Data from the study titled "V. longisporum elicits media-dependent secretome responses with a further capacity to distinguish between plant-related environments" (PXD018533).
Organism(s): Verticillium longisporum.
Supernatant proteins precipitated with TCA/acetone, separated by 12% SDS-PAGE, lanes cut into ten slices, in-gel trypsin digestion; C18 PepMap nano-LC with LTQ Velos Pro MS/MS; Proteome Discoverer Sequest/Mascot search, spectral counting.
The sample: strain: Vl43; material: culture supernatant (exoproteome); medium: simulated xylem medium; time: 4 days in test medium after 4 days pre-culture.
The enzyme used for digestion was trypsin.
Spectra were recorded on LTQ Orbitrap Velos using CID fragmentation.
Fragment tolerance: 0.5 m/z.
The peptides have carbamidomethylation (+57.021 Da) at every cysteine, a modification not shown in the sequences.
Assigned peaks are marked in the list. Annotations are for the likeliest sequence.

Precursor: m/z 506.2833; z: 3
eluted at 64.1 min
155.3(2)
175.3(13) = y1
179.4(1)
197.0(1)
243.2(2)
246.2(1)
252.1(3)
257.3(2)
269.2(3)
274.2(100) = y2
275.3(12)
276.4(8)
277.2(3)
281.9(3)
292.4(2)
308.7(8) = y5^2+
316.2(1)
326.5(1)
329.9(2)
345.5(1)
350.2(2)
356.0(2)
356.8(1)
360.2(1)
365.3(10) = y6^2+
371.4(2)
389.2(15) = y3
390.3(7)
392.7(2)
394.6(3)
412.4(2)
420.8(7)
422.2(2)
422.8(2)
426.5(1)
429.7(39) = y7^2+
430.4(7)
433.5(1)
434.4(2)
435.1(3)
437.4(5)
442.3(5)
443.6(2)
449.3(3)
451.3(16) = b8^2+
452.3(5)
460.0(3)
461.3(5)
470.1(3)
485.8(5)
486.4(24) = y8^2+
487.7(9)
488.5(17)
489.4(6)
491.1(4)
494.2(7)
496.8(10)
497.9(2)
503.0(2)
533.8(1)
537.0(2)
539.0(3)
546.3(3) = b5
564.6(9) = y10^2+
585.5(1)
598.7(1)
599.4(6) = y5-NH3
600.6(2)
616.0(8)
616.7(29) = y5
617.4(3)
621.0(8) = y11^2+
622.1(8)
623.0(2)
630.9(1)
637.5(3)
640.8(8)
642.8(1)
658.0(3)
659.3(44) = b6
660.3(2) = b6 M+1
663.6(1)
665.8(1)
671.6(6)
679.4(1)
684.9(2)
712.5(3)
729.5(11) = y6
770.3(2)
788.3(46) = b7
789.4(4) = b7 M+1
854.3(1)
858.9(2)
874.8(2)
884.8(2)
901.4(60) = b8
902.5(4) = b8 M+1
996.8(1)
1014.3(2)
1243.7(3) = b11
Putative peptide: FELVGLELLNDVR
Certainty: confident
Modified residues: none
Molecular formula: C69H113N17O21
Calculated mass: 1515.8297 Da
Precursor mass error: -1.1 ppm
Explained intensity: 63%
Precursor neutral mass: 1515.828 Da
Residues whose order the peaks leave open: F1-E2, V4-G5, L9-N10